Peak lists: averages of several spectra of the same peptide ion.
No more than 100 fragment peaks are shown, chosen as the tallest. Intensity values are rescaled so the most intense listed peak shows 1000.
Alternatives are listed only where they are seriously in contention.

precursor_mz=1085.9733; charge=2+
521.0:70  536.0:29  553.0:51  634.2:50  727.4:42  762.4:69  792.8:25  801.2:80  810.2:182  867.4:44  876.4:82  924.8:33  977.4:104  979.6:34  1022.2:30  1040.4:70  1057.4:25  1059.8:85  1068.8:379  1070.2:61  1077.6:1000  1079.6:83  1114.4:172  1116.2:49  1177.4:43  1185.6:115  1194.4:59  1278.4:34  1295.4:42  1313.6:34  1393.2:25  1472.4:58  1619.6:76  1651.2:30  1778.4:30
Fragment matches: 521.0 [y4] | 536.0 [b4-NH3] | 553.0 [b4] | 634.2 [y5] | 727.4 [y13-H2O^2+] | 762.4 [y6] | 810.2 [y14^2+] | 867.4 [y15^2+] | 876.4 [y7] | 977.4 [y8] | 1040.4 [b9-NH3] | 1057.4 [b9] | 1114.4 [y9] | 1177.4 [b10-NH3] | 1185.6 [y10] | 1194.4 [b10] | 1278.4 [b11-NH3] | 1295.4 [b11] | 1313.6 [y11]
Proposed peptides:
#1 C(cam)YNDFGTQAHTNQIQSMR [0.99]
Mods: carbamidomethylation on C1; Molecular formula: C89H135N29O31S2; Explained intensity: 39%; Cleavages seen: 10 of 17

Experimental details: The sample comes from Danio rerio. Precursor fragmentation: CID. Fragment masses are of low resolution, good to about 0.5 m/z.